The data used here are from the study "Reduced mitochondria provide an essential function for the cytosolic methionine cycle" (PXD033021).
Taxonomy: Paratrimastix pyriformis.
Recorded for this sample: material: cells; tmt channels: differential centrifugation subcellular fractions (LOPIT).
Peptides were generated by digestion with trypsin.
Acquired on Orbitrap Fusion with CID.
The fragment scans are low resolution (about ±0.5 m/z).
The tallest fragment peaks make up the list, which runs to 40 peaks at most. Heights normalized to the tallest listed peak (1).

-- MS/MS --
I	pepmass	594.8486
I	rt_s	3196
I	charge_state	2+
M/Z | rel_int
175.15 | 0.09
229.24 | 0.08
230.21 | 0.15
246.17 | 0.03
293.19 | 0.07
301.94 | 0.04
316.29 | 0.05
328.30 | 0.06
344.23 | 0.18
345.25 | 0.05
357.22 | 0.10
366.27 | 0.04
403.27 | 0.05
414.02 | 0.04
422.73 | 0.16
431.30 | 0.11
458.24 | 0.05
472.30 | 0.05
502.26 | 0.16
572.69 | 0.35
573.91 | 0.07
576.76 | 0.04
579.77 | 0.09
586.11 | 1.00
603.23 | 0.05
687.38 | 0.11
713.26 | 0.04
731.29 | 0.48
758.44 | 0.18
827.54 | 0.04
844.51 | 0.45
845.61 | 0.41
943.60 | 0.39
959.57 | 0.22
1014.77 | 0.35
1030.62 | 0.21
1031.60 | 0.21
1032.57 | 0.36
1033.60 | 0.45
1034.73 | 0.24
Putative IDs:
1. [+229.1629]-NSATQLVAR	0.99
Modifications: a TMT 6/10/11-plex tag on the N-terminus
Elemental formula: C47[13C]4H90N15[15N]O16
Intensity explained: 54%
Backbone bonds with an ion: 8 of 8
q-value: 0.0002
Protein match: Importin subunit beta-1 (PAPYR_1451, A0ABQ8USY4)
Taxon: Paratrimastix pyriformis
Measured neutral mass: 1187.683 Da
Explained peaks: 175.15: y1, 229.24: y2-NH3, 246.17: y2, 316.29: a1, 328.30: y3-NH3, 344.23: b1, 345.25: y3, 403.27: a2, 431.30: b2, 458.24: y4, 502.26: b3, 586.11: prec-H2O^2+, 603.23: b4, 687.38: y6, 713.26: b5-H2O, 731.29: b5, 758.44: y7, 844.51: b6, 943.60: b7, 1014.77: b8